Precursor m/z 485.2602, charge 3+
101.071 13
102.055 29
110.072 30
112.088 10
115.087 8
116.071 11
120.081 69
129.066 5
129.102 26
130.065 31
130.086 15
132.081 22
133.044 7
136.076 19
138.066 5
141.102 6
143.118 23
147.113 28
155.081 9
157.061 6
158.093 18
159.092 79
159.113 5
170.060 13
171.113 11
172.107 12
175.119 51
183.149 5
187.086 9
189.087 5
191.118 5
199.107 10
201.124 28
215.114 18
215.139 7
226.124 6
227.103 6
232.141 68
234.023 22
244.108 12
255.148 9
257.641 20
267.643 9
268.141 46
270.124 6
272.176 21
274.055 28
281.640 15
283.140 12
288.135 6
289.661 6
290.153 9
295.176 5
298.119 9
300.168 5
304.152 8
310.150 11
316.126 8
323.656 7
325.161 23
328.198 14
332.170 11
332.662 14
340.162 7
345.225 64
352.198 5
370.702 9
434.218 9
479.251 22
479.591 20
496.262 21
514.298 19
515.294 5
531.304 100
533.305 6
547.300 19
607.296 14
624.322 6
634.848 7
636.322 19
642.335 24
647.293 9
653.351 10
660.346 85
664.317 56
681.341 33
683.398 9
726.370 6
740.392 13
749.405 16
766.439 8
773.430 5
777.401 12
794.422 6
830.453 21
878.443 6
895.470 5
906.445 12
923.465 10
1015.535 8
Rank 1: (cam)-QRPGQGLEWIGR (confidence 70%)
Fragment ions:
* 101.071 = immonium Q
* 102.055 = immonium E
* 112.088 = immonium R-17
* 143.118 = internal GL-28
* 155.081 = internal PG
* 158.093 = a1
* 159.092 = immonium W
* 171.113 = internal GL
* 175.119 = y1
* 215.114 = y2-17
* 232.141 = y2
* 257.641 = y4-17(2+)
* 272.176 = internal WI-28
* 283.140 = internal PGQ
* 300.168 = internal WI
* 304.152 = b5-17(2+)
* 325.161 = b2-17
* 328.198 = y3-17
* 332.170 = b6-18(2+)
* 332.662 = b6-17(2+)
* 340.162 = internal PGQG
* 345.225 = y3
* 496.262 = b4
* 531.304 = y4
* 607.296 = b5-17
* 624.322 = b5
* 634.848 = y11(2+)
* 642.335 = y5-18
* 653.351 = a6
* 660.346 = y5
* 664.317 = b6-17
* 681.341 = b6
* 773.430 = y6
* 777.401 = b7-17
* 794.422 = b7
* 830.453 = y7
* 895.470 = a8
* 906.445 = b8-17
* 923.465 = b8
* 1015.535 = y9

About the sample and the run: Digestion protease: trypsin. The measurements used Q Exactive HF as the mass spectrometer and HCD for fragmentation.